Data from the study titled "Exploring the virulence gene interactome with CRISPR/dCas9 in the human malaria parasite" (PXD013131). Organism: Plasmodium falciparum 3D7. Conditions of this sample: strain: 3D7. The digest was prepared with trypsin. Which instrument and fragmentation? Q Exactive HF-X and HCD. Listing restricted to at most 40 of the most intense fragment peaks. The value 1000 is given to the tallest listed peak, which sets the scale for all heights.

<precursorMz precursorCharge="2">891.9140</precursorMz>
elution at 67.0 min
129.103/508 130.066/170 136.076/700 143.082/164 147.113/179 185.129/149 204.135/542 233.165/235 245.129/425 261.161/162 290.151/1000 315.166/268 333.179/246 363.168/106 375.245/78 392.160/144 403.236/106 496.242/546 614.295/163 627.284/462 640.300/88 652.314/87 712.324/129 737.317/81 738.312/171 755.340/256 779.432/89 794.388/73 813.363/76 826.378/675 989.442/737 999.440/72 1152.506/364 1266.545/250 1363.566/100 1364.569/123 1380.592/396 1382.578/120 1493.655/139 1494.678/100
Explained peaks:
ion	m/z
y1+ +K	147.113
y2+ +G	204.135
y3+ +E	333.179
y4+ +Y	496.242
y5+ +M	627.284
y6+ +Q	755.340
y7+ +A	826.378
y8+ +Y	989.442
y9+ +Y	1152.506
y10+ +N	1266.545
y11+ +N	1380.592
b2+ +AA	143.082
b3+ +F	290.151
b4+ +L	403.236
b7+ +NNY	794.388
y1-H2O+	129.103
y3-H2O+	315.166
y6-NH3+	738.312
y11-NH3+	1363.566
b6-NH3+	614.295
internal FL-CO	233.165
internal FL	261.161
internal YAQ	363.168
internal NNY	392.160
imm(Y)	136.076
y11-NH3+ iso1	1364.569
Putative peptide: AAFLNNYYAQMYEGK
How sure: 99%
Modified residues: none
Molecular formula: C82H115N19O24S
Precursor error: +2.9 ppm
Cleavages seen: 13 of 14
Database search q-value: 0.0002
Protein match: glutamate--tRNA ligase (PF3D7_1349200, Q8IDK7)
Residues: 330-344
Organism: Plasmodium falciparum